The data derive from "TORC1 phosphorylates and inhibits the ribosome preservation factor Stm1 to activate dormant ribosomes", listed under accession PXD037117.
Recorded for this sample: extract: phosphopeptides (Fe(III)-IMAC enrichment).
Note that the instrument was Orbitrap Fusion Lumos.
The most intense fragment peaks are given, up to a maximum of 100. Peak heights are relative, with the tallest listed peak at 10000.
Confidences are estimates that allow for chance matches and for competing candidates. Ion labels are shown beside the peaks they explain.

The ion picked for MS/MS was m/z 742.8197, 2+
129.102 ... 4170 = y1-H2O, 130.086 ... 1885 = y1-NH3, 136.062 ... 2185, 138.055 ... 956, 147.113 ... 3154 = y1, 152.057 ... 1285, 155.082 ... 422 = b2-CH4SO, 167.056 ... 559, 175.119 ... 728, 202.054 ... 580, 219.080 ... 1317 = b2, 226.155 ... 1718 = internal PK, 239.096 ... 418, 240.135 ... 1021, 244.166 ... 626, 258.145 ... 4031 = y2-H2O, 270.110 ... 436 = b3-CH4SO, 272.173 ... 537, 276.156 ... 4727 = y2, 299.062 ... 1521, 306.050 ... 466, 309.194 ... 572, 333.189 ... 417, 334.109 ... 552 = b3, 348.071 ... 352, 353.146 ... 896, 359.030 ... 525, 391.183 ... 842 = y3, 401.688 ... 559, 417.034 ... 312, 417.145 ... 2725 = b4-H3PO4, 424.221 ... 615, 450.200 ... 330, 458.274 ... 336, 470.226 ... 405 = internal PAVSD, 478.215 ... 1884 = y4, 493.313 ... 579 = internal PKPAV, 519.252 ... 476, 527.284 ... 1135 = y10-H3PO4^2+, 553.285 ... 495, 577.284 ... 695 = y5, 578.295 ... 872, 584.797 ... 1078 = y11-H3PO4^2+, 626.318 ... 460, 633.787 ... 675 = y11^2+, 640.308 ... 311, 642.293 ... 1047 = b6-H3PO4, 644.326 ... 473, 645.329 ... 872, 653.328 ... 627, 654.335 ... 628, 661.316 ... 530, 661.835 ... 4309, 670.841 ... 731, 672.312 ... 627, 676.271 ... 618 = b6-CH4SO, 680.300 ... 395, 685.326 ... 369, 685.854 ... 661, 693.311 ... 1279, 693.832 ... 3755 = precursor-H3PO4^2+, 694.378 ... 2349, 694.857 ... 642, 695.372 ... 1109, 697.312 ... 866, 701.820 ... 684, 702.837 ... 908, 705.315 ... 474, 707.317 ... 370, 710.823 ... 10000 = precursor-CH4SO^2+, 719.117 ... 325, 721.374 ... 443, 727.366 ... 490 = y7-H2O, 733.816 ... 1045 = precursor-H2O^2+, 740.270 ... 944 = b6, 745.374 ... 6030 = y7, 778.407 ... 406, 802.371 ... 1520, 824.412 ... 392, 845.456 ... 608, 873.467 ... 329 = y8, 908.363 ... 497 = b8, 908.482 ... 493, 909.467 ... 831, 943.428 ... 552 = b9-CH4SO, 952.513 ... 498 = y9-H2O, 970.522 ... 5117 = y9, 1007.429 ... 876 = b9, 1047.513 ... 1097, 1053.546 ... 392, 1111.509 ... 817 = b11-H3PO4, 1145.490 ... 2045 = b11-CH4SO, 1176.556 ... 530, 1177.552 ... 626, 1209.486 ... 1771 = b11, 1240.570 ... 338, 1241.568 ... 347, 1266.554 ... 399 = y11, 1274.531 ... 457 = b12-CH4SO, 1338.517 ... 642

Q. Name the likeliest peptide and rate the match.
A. AM[Oxidation]DT[Phospho]PKPAVSDEK
Probability correct: 99%

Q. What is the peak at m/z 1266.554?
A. mz=1266.554; ion=y11; description=the last 11 residues (DTPKPAVSDEK), charge 1+

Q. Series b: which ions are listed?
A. b2, b3, b6, b8, b9 and b11.